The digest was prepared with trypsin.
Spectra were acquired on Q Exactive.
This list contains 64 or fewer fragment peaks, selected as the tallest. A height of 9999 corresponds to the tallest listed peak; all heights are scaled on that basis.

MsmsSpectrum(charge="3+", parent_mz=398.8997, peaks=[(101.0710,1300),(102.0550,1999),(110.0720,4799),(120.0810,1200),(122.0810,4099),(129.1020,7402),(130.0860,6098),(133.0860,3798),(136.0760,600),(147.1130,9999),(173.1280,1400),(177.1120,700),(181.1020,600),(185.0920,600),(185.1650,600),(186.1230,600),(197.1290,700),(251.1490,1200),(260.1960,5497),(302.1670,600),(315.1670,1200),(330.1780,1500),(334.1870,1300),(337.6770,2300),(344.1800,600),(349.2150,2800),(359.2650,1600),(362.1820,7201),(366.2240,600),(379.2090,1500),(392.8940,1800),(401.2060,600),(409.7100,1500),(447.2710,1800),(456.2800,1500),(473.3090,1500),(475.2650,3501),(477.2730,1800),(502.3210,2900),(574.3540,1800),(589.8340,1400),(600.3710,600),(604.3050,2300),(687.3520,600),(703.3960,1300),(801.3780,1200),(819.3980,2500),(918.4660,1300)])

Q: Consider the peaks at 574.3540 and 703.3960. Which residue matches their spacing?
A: Peak-to-peak difference 129.0420; matches glutamate (E), residue mass 129.0426.

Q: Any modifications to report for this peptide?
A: The answer is no.

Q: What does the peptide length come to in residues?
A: Length: 10 residues.

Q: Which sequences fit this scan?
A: QLHLETNVLK 99%

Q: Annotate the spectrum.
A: 101.0710 is a1 | 102.0550 is imm. E | 110.0720 is imm. H | 129.1020 is y1-H2O | 130.0860 is y1-NH3 | 147.1130 is y1 | 181.1020 is b3-H2O++ | 251.1490 is int. LH | 260.1960 is y2 | 302.1670 is b5-H2O++ | 315.1670 is int. TNV | 344.1800 is int. LET | 359.2650 is y3 | 362.1820 is b3-NH3 | 379.2090 is b3 | 392.8940 is prec-H2O+++ | 409.7100 is b7-H2O++ | 456.2800 is y4-NH3 | 473.3090 is y4 | 475.2650 is b4-NH3 | 477.2730 is y8++ | 574.3540 is y5 | 604.3050 is b5-NH3 | 703.3960 is y6 | 819.3980 is b7-NH3 | 918.4660 is b8-NH3